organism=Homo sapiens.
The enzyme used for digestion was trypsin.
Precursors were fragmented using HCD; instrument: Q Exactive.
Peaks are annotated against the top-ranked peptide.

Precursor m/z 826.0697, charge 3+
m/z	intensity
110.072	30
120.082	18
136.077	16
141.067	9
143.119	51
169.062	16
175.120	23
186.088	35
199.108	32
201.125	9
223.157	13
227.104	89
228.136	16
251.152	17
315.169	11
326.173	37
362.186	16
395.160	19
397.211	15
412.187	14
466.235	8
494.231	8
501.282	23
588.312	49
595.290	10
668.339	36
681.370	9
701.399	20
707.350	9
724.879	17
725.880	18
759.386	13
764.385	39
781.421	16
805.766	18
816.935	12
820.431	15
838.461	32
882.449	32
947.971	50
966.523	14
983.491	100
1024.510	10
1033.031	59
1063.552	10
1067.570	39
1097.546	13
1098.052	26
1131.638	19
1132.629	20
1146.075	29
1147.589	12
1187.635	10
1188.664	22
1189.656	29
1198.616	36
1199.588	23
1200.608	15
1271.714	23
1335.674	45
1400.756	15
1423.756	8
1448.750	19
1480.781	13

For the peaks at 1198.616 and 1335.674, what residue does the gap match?
It works out to 137.058, which fits histidine (H) (residue mass 137.059).

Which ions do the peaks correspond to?
y1 +R = 175.120, y4 +PTQ = 501.282, y5 +S = 588.312, y6 +I = 701.399, y7 +H = 838.461, y8 +Q = 966.523, y9 +T = 1067.570, y10 +M = 1198.616, y11 +H = 1335.674, y11++ = 668.339, y12 +I = 1448.750, y12++ = 724.879, y13++ +I = 781.421, y15++ +DS = 882.449, y16++ +M = 947.971, y17++ +A = 983.491, y18++ +V = 1033.031, y19++ +E = 1097.546, y20++ +P = 1146.075, y20+++ = 764.385, b2 +AN = 186.088, b4 +PE = 412.187, y18-NH3++ = 1024.510, b2-NH3 = 169.062, b4-NH3 = 395.160, b5-NH3 = 494.231, int. PT = 199.108, int. SI = 201.125, int. IH-CO = 223.157, int. PE = 227.104, int. IH = 251.152, int. PEV = 326.173, int. PEVA = 397.211, immonium H = 110.072, y19++ M+1 = 1098.052

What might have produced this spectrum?
ANPEVAMDSIIHMTQHISPTQR
Probability: 90%